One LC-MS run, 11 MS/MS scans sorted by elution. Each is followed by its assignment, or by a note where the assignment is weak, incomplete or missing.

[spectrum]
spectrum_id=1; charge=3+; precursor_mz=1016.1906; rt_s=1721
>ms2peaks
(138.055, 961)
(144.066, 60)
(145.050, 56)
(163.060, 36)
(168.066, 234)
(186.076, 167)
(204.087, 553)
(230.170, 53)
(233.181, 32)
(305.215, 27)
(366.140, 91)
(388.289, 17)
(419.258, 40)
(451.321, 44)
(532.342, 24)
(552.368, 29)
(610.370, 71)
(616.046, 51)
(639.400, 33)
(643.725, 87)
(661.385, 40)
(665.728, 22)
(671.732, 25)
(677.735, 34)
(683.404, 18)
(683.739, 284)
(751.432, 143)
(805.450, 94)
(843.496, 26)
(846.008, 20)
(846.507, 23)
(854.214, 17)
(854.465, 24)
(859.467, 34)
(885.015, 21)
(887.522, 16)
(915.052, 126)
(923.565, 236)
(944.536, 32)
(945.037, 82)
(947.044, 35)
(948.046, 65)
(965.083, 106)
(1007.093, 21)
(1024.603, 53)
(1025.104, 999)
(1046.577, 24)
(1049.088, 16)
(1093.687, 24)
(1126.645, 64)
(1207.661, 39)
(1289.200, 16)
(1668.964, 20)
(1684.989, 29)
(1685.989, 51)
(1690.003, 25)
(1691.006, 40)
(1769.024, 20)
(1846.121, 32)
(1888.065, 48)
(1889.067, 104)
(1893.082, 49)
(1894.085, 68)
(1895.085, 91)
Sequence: [TMTpro]-NLEK[TMTpro]N[Glycan:HexNAc2Hex4Fuc1]STK[TMTpro] (very likely, 90%)
Mods: a TMTpro tag on the N-terminus, a TMTpro tag on K4, an N-glycan of composition HexNAc2Hex4Fuc1 on N5 and a TMTpro tag on K8; Source protein: Prosaposin (PSAP, P07602); Order taken from the database: none
Fragment matches: 451.321 (y1), 552.368 (y2), 639.400 (y3), 419.258 (b1), 532.342 (b2), 661.385 (b3), 1093.687 (b4), 138.055 (oxonium HexNAc fragment), 144.066 (oxonium HexNAc fragment), 168.066 (oxonium HexNAc-2H2O), 186.076 (oxonium HexNAc-H2O), 204.087 (oxonium HexNAc), 366.140 (oxonium HexHexNAc), 616.046 (Y0(3+)), 683.739 (Y1(3+)), 751.432 (Y2(3+)), 805.450 (Y3(3+)), 859.467 (Y4(3+)), 923.565 (Y0(2+)), 1025.104 (Y1(2+)), 1126.645 (Y2(2+)), 1207.661 (Y3(2+)), 1846.121 (Y0), 305.215 (cleaved tag)

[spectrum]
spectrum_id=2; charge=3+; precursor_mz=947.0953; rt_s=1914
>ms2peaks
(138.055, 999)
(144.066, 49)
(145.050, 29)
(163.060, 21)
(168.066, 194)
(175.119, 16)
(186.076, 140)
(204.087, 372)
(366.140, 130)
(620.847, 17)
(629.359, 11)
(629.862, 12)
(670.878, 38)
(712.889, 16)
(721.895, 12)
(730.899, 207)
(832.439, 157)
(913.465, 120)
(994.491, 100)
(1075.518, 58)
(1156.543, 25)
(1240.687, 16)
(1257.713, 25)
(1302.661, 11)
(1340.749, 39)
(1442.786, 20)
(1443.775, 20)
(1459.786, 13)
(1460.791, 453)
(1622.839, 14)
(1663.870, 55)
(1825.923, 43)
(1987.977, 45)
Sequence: not identified

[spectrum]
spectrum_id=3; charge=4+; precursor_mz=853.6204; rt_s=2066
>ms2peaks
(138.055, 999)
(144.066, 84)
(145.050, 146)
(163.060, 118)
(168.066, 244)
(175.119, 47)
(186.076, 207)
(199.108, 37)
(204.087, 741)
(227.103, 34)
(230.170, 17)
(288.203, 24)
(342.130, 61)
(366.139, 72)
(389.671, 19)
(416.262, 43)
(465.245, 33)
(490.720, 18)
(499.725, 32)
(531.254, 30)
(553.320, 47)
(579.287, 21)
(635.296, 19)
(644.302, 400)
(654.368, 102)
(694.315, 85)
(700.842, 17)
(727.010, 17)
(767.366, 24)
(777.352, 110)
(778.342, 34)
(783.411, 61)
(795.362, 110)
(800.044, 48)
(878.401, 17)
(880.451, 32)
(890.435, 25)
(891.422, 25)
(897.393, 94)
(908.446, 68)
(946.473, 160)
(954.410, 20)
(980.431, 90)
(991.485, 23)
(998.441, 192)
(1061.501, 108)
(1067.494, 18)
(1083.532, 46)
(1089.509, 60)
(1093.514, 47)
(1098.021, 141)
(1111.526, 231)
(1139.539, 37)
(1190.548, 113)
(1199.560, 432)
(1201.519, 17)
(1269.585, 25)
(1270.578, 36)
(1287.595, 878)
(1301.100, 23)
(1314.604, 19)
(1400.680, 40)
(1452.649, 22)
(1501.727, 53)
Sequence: [TMTpro]-C[Carbamidomethyl]N[Glycan:HexNAc2Hex5]DTIPEDYETHQLR (very likely, 90%)
Mods: a TMTpro tag on the N-terminus, carbamidomethylation on C1 and an N-glycan of composition HexNAc2Hex5 on N2; Source protein: Cartilage oligomeric matrix protein (COMP, P49747); Order taken from the database: none
Fragment matches: 175.119 (y1), 288.203 (y2), 416.262 (y3), 553.320 (y4), 654.368 (y5), 783.411 (y6), 946.473 (y7), 1061.501 (y8), 531.254 (y8(2+)), 1190.548 (y9), 1287.595 (y10), 644.302 (y10(2+)), 1400.680 (y11), 700.842 (y11(2+)), 1501.727 (y12), 465.245 (b1), 579.287 (b2), 694.315 (b3), 795.362 (b4), 908.446 (b5), 1269.585 (y10-18), 1270.578 (y10-17), 635.296 (y10-18(2+)), 777.352 (b4-18), 778.342 (b4-17), 890.435 (b5-18), 891.422 (b5-17), 767.366 (a4), 880.451 (a5), 138.055 (oxonium HexNAc fragment), 144.066 (oxonium HexNAc fragment), 168.066 (oxonium HexNAc-2H2O), 186.076 (oxonium HexNAc-H2O), 204.087 (oxonium HexNAc), 366.139 (oxonium HexHexNAc), 800.044 (Y1(3+)), 1098.021 (Y0(2+)), 1199.560 (Y1(2+)), 1301.100 (Y2(2+)), 199.108 (PE-28 internal), 227.103 (PE internal), 342.130 (PED internal)

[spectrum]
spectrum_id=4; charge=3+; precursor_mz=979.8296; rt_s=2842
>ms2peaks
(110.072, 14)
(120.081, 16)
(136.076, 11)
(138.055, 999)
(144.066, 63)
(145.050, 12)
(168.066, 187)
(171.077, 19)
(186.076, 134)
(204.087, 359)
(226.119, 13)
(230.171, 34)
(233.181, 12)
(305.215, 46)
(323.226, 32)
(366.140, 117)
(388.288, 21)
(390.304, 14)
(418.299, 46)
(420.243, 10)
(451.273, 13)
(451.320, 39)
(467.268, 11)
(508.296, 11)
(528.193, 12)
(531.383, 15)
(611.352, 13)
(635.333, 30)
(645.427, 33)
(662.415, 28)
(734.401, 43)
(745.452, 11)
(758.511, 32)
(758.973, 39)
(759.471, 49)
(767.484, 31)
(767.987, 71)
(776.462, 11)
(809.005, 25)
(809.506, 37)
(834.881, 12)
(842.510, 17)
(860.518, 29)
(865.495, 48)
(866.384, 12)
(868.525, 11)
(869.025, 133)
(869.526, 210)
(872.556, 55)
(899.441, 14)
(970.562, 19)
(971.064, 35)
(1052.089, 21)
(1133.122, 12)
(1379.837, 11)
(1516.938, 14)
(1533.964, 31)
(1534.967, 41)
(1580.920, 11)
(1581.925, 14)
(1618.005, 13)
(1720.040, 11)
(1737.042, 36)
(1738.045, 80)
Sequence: [TMTpro]-LLNINPNK[TMTpro] with an N-glycan of about 1404 Da, composition not settled (very likely, 90%)
Fragment matches: 451.320 (y1), 662.415 (y3), 776.462 (y4), 418.299 (b1), 531.383 (b2), 645.427 (b3), 758.511 (b4), 872.556 (b5), 390.304 (a1), 138.055 (oxonium HexNAc fragment), 144.066 (oxonium HexNAc fragment), 168.066 (oxonium HexNAc-2H2O), 186.076 (oxonium HexNAc-H2O), 204.087 (oxonium HexNAc), 366.140 (oxonium HexHexNAc), 528.193 (oxonium Hex2HexNAc), 767.484 (Y0(2+)), 869.025 (Y1(2+)), 970.562 (Y2(2+)), 1533.964 (Y0), 1737.042 (Y1), 305.215 (cleaved tag), 869.526 (Y1(2+) isotope), 971.064 (Y2(2+) isotope), 1534.967 (Y0 isotope)

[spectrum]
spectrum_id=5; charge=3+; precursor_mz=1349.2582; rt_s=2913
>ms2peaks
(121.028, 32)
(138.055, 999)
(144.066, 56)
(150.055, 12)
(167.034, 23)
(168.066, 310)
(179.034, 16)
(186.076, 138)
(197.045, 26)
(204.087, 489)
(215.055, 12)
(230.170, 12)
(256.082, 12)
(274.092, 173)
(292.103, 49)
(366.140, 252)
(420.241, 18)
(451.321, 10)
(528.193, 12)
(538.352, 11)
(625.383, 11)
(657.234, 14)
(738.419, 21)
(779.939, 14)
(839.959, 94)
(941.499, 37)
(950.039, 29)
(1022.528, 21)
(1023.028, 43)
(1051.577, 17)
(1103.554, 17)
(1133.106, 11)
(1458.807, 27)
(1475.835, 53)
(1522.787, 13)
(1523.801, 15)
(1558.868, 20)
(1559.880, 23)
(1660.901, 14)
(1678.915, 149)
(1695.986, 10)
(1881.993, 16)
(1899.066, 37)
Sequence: [TMTpro]-DFVN[Glycan:HexNAc5Hex6NeuAc2]ASSK[TMTpro] (very likely, 90%)
Mods: a TMTpro tag on the N-terminus, an N-glycan of composition HexNAc5Hex6NeuAc2 on N4 and a TMTpro tag on K8; Source protein: Heparin cofactor 2 (SERPIND1, P05546); Order taken from the database: F2-A5
Fragment matches: 451.321 (y1), 538.352 (y2), 625.383 (y3), 420.241 (b1), 138.055 (oxonium HexNAc fragment), 144.066 (oxonium HexNAc fragment), 168.066 (oxonium HexNAc-2H2O), 186.076 (oxonium HexNAc-H2O), 204.087 (oxonium HexNAc), 274.092 (oxonium NeuAc-H2O), 292.103 (oxonium NeuAc), 366.140 (oxonium HexHexNAc), 528.193 (oxonium Hex2HexNAc), 657.234 (oxonium HexHexNAcNeuAc), 738.419 (Y0(2+)), 839.959 (Y1(2+)), 941.499 (Y2(2+)), 1022.528 (Y3(2+)), 1103.554 (Y4(2+)), 1475.835 (Y0), 1678.915 (Y1), 1881.993 (Y2), 1023.028 (Y3(2+) isotope)

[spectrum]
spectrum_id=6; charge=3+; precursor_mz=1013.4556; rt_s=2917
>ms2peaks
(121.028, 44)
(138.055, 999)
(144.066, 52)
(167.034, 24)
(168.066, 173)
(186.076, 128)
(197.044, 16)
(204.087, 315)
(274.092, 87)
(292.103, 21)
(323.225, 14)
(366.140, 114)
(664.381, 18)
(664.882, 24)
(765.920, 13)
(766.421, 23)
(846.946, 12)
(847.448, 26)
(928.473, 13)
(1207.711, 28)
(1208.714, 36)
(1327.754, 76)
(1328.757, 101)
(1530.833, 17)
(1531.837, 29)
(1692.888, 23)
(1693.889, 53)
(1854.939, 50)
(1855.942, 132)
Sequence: none found

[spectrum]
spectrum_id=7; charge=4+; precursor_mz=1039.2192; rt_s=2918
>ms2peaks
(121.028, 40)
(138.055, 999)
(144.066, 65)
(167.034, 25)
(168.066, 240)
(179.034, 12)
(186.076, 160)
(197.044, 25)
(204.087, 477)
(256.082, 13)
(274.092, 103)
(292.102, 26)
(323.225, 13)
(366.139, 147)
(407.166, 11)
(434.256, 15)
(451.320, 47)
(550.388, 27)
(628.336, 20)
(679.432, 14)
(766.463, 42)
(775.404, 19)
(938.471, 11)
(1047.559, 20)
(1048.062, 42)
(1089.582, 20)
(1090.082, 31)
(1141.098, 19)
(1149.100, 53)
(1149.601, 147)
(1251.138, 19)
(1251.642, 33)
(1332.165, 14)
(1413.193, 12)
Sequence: [TMTpro]-EGHFYYNISEVK[TMTpro] carrying about 2060 Da of N-glycan of unsettled composition (very likely, 90%)
Fragment matches: 451.320 (y1), 550.388 (y2), 679.432 (y3), 766.463 (y4), 434.256 (b1), 628.336 (b3), 775.404 (b4), 938.471 (b5), 138.055 (oxonium HexNAc fragment), 144.066 (oxonium HexNAc fragment), 168.066 (oxonium HexNAc-2H2O), 186.076 (oxonium HexNAc-H2O), 204.087 (oxonium HexNAc), 274.092 (oxonium NeuAc-H2O), 292.102 (oxonium NeuAc), 366.139 (oxonium HexHexNAc), 1047.559 (Y0(2+)), 1149.100 (Y1(2+)), 1048.062 (Y0(2+) isotope)

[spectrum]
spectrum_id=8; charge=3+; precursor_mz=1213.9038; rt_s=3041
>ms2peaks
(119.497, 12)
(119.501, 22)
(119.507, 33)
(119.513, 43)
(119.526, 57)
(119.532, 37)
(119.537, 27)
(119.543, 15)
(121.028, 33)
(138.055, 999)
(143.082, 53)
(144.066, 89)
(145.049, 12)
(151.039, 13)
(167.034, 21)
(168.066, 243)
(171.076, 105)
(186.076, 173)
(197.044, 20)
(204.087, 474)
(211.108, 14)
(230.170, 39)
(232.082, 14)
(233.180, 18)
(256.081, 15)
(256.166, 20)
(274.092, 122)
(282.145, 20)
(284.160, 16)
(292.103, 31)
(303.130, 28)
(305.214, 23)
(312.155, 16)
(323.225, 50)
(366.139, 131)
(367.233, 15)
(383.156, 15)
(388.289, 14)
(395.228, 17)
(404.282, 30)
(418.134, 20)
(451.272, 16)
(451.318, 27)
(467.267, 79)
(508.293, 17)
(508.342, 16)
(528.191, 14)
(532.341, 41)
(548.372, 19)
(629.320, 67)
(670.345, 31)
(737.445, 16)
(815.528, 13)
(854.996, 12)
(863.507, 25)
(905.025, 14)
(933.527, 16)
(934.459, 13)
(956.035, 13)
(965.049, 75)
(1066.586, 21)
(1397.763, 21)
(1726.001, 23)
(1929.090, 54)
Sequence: [TMTpro]-VQPFN[Glycan:HexNAc4Hex5NeuAc1]VTQGK[TMTpro] (very likely, 90%)
Mods: a TMTpro tag on the N-terminus, an N-glycan of composition HexNAc4Hex5NeuAc1 on N5 and a TMTpro tag on K10; Source protein: Lysosome-associated membrane glycoprotein 2 (LAMP2, P13473); Order taken from the database: P3-V6, T7-Q8
Fragment matches: 451.318 (y1), 508.342 (y2), 737.445 (y4), 404.282 (b1), 532.341 (b2), 933.527 (y6-17), 467.267 (y6-17(2+)), 138.055 (oxonium HexNAc fragment), 144.066 (oxonium HexNAc fragment), 168.066 (oxonium HexNAc-2H2O), 186.076 (oxonium HexNAc-H2O), 204.087 (oxonium HexNAc), 274.092 (oxonium NeuAc-H2O), 292.103 (oxonium NeuAc), 366.139 (oxonium HexHexNAc), 528.191 (oxonium Hex2HexNAc), 863.507 (Y0(2+)), 965.049 (Y1(2+)), 1066.586 (Y2(2+)), 1726.001 (Y0), 1929.090 (Y1), 305.214 (cleaved tag)

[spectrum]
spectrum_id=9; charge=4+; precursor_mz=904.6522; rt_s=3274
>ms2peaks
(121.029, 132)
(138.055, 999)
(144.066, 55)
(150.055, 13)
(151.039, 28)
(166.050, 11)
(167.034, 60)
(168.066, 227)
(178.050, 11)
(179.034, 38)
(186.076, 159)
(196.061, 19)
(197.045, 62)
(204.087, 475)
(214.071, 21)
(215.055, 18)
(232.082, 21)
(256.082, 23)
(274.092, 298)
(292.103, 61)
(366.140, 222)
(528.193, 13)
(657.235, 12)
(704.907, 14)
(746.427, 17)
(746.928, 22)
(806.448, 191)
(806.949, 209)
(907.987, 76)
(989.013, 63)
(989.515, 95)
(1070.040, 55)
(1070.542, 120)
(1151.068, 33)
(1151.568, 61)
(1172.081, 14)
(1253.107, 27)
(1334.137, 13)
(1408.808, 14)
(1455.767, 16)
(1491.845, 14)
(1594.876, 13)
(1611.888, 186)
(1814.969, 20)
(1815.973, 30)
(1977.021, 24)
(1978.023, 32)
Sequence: no confident match

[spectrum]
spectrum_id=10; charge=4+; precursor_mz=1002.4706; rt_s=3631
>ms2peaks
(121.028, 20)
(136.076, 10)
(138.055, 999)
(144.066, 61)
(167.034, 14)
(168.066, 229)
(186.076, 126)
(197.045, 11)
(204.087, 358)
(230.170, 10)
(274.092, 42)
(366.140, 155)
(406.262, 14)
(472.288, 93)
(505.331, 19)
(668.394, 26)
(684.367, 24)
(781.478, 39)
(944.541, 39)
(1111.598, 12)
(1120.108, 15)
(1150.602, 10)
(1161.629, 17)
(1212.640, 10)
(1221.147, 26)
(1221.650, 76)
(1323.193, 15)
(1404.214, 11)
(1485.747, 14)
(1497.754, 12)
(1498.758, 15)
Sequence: unassigned

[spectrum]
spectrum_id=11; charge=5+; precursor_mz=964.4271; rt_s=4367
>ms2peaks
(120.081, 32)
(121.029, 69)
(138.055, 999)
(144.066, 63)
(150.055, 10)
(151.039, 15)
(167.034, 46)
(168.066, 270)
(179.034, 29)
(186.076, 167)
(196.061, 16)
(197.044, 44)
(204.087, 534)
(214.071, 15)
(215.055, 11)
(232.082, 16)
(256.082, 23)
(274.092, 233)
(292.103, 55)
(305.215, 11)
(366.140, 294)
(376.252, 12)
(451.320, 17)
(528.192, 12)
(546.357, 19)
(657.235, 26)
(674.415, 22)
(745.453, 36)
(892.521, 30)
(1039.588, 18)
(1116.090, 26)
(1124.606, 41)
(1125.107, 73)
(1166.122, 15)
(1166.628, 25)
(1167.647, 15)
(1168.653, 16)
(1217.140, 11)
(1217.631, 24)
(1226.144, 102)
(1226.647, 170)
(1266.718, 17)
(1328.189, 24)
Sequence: [TMTpro]-AGLQAFFQVQEC[Carbamidomethyl]N[Glycan:HexNAc5Hex6NeuAc2]K[TMTpro] (very likely, 90%)
Mods: a TMTpro tag on the N-terminus, carbamidomethylation on C12, an N-glycan of composition HexNAc5Hex6NeuAc2 on N13 and a TMTpro tag on K14; Source protein: Ceruloplasmin (CP, P00450); Order taken from the database: G2-L3, Q10-N13
Fragment matches: 451.320 (y1), 376.252 (b1), 546.357 (b3), 674.415 (b4), 745.453 (b5), 892.521 (b6), 1039.588 (b7), 1167.647 (b8), 1266.718 (b9), 138.055 (oxonium HexNAc fragment), 144.066 (oxonium HexNAc fragment), 168.066 (oxonium HexNAc-2H2O), 186.076 (oxonium HexNAc-H2O), 204.087 (oxonium HexNAc), 274.092 (oxonium NeuAc-H2O), 292.103 (oxonium NeuAc), 366.140 (oxonium HexHexNAc), 528.192 (oxonium Hex2HexNAc), 657.235 (oxonium HexHexNAcNeuAc), 1124.606 (Y0(2+)), 1226.144 (Y1(2+)), 120.081 (F immonium), 305.215 (cleaved tag), 1125.107 (Y0(2+) isotope), 1168.653 (b8 isotope), 1226.647 (Y1(2+) isotope)

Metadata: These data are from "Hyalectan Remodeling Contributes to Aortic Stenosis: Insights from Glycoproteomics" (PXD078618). Source species: Homo sapiens. Recorded for this sample: material: aortic valve leaflet; extract: guanidine HCl extract, glycopeptide enriched (HILIC-Z); multiplexed groups: control valve, noncalcified and calcified regions of diseased valve, pooled reference. Enzymatic digestion was performed using trypsin. Setup: Orbitrap Ascend, HCD.